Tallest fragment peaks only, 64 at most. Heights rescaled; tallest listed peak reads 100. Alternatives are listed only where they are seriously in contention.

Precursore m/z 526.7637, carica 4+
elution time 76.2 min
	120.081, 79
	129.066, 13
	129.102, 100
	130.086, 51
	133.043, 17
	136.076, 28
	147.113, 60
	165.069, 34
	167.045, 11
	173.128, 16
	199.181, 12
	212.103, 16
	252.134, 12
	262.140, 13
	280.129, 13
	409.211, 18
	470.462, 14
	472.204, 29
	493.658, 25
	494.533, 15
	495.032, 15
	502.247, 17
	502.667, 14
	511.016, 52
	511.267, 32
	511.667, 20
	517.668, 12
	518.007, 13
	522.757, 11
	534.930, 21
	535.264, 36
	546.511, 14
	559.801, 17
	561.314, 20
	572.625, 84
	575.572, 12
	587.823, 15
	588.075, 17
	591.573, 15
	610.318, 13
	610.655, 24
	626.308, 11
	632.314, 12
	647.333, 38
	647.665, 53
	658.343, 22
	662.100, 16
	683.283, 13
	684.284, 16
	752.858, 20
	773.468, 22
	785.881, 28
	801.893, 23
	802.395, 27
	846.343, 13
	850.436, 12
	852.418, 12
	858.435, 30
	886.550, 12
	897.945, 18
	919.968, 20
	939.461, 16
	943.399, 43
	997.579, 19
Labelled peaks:
120.081: immonium F
129.102: y1-H2O
130.086: y1-NH3
133.043: immonium C(cam)
136.076: immonium Y
147.113: y1
212.103: b2-CH4SO
262.140: y2
409.211: y3
472.204: y7²⁺
534.930: y12³⁺
535.264: y12³⁺ 13C
561.314: internal ERFK
572.625: y13³⁺
610.318: y14³⁺
610.655: y14³⁺ 13C
683.283: y5
801.893: y12²⁺
802.395: y12²⁺ 13C
846.343: y6
858.435: y13²⁺
943.399: y7
Proposed sequence: M(ox)QILVERFKPYC(cam)NFDK [very strong, 99%]
Mods: oxidation on M1 and carbamidomethylation on C12 | Molecular formula: C95H146N24O26S2 | Error: -1.2 ppm | Matched intensity: 49% | Backbone bonds with an ion: 9 of 15 | Order taken from the database: M1-Q2, V5-K9, C12-N13

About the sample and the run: The proteins underwent trypsin digestion. The mass spectrometer used was Orbitrap Exploris 480, with HCD as the fragmentation method.